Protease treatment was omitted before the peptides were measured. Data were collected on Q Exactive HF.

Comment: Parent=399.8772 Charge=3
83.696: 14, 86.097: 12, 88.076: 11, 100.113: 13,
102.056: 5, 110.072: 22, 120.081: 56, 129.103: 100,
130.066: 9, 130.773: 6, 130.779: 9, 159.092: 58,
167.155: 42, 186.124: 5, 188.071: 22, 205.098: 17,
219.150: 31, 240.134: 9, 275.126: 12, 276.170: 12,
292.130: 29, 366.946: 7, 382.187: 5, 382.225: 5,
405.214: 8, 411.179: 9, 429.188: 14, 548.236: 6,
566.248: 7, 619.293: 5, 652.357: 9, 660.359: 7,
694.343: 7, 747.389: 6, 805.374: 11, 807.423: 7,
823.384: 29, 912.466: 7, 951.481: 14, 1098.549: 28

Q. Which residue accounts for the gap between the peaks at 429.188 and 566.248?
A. The interval measures 137.060 and matches histidine (H), residue mass 137.059.

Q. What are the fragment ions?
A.
- 102.056: imm(E)
- 110.072: imm(H)
- 120.081: imm(F)
- 159.092: imm(W)
- 205.098: y1
- 219.150: a2
- 275.126: internal-HH
- 276.170: internal-FK
- 292.130: y2
- 405.214: internal-FKE
- 411.179: y3-H2O
- 429.188: y3
- 548.236: y4-H2O
- 566.248: y4
- 694.343: y5
- 805.374: y6-H2O
- 823.384: y6
- 951.481: y7
- 1098.549: y8

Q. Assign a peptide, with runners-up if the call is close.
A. VFKEKHHSW
ID confidence: 99%

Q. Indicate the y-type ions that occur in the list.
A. y1, y2, y3, y4, y5, y6, y7 and y8.

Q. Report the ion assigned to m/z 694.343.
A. That's y5 at m/z 694.343, in other words the last 5 residues (KHHSW), charge 1+.

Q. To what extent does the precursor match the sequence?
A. The theoretical value, m/z 399.8770, yields a relative error of +0.6 ppm.

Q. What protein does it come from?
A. Ribonuclease H2 subunit B (RNASEH2B, Q5TBB1), residues 65 to 73.